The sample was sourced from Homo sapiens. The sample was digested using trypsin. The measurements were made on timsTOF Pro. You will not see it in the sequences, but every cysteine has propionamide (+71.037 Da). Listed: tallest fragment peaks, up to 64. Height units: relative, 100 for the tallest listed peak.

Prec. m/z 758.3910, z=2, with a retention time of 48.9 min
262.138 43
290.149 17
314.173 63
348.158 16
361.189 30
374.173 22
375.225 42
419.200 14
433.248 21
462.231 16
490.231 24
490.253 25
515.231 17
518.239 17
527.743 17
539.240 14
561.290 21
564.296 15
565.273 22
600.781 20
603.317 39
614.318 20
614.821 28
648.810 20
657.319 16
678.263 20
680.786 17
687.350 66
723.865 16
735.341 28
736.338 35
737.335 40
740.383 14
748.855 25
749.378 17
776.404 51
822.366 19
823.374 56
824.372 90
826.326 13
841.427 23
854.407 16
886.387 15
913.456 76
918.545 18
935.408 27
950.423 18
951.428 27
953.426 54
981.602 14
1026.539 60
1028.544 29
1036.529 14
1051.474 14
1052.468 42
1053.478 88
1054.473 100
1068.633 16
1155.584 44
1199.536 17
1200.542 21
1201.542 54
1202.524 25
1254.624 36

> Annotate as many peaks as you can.
262.14 is y2, 290.15 is b3, 314.17 is AEL internal, 348.16 is FAE internal, 361.19 is b4, 375.23 is y3, 419.20 is b8-NH3(2+), 490.23 is b5, 539.24 is LHNC internal, 603.32 is b6, 687.35 is y11(2+), 740.38 is b7, 749.38 is prec-H2O(2+), 776.40 is y6, 854.41 is b8, 913.46 is y7, 1026.54 is y8, 1155.58 is y9, 1254.62 is b11

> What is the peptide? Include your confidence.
{"AAFAELHNCIIDK": "high"}